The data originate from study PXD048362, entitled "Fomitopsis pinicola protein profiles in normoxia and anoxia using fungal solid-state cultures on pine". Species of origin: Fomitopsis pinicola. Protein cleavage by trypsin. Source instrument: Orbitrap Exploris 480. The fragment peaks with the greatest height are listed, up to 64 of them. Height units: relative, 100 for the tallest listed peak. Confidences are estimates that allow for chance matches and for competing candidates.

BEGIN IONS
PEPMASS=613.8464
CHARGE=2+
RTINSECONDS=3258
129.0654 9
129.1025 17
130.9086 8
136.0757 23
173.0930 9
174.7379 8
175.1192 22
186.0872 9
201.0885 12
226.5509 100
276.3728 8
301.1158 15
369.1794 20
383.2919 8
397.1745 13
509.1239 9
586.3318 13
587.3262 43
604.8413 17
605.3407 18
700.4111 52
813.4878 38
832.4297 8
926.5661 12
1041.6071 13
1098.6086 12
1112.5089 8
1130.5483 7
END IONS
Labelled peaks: {"y1": 175.12, "y5": 587.33, "y6": 700.41, "y7": 813.49, "y9": 1041.61, "b2": 186.09, "b3": 301.12, "b4-NH3": 397.17, "prec-H2O 2+": 604.84, "prec-H2O 2+ M+1": 605.34}
Suggested sequence: QGDILLNAVQR
Estimated confidence: confident, 99%
Next best: none
Mods: none | Theoretical neutral mass: 1225.6779 Da | Precursor mass error: +0.3 ppm | Explained intensity: 45% | Backbone bonds with an ion: 6 of 10